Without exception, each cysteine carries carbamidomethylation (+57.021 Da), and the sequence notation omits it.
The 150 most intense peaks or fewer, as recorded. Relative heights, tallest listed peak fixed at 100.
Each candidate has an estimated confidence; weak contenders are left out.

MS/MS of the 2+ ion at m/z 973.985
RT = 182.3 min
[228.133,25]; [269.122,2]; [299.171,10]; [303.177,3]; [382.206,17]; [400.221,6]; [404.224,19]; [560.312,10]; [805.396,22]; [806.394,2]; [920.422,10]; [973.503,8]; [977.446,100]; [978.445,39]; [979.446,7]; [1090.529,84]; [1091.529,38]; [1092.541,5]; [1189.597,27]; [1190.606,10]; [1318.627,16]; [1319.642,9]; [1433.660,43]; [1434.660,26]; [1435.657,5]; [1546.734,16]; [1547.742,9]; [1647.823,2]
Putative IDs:
1) LNATLDEVLGDNMGVTGAR selected as M+1 (confidence 0.90)
Mods: none
Elemental formula: C80H136N24O30S
Bond coverage: 13 of 18
Observed mass: 1945.955 Da (M+1 peak)
Stretches of unproven order: L1-N2, N12-M13, G14-V15, G17-R19
Interpreted peaks: 303.18 [y3+], 404.22 [y4+], 560.31 [y6+], 805.40 [y8+], 920.42 [y9+], 977.45 [y10+], 1090.53 [y11+], 1189.60 [y12+], 1318.63 [y13+], 1433.66 [y14+], 228.13 [b2+], 299.17 [b3+], 400.22 [b4+], 382.21 [b4-H2O+], 806.39 [y8+ 13C], 978.45 [y10+ 13C], 979.45 [y10+ 13C2], 1091.53 [y11+ 13C], 1092.54 [y11+ 13C2], 1190.61 [y12+ 13C], 1319.64 [y13+ 13C], 1434.66 [y14+ 13C], 1435.66 [y14+ 13C2]

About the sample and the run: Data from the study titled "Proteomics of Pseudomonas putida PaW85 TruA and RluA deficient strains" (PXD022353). Sample organism: Pseudomonas putida KT2440. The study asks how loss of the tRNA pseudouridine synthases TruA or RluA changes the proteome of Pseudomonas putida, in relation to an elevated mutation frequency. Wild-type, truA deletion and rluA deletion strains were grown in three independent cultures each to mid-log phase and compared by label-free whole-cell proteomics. Conditions of this sample: strain: PaW85 (KT2440 isogenic); material: whole cells; genotype: truA deletion; medium: M9 glucose + casamino acids; time: mid-log phase. The protease used was trypsin. Mass spectrometer used: LTQ Orbitrap XL.